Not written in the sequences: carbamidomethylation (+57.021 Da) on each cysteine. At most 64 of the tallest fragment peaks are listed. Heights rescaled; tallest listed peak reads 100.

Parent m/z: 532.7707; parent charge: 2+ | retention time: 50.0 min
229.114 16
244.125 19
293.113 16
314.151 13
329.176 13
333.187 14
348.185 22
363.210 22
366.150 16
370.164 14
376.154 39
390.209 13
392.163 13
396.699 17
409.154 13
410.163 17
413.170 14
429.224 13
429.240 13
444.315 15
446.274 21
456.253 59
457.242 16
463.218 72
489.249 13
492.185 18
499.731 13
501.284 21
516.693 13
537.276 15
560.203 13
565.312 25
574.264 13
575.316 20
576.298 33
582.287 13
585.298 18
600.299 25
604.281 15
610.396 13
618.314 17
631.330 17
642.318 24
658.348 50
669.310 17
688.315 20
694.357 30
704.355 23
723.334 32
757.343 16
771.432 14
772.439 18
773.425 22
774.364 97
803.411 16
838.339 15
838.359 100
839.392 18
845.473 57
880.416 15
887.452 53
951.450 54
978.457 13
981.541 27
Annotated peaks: 348.185 [y3+], 463.218 [y4+], 576.298 [y5+], 723.334 [y6+], 838.359 [y7+], 951.450 [y8+], 244.125 [y2-NH3+], 774.364 [y7-CH4SO+], 887.452 [y8-CH4SO+], 376.154 [LDM[Oxidation] internal]
Putative IDs:
1) LLDM[Oxidation]LDSNK | 99%
PTMs: oxidation on M4
Elemental formula: C44H77N11O17S
Calculated monoisotopic mass: 1063.5220 Da
Precursor mass error: +4.6 ppm
Bond coverage: 6 of 8
Species: Schizosaccharomyces pombe
Order not fixed by the main ion series: S7-K9

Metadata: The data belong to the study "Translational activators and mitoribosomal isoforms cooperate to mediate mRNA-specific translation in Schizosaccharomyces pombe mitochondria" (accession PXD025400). Biological source: Schizosaccharomyces pombe 927. Sample conditions: material: mitochondria; extract: anti-cMyc immunoprecipitate. The protease used was trypsin. These spectra were measured on timsTOF Pro.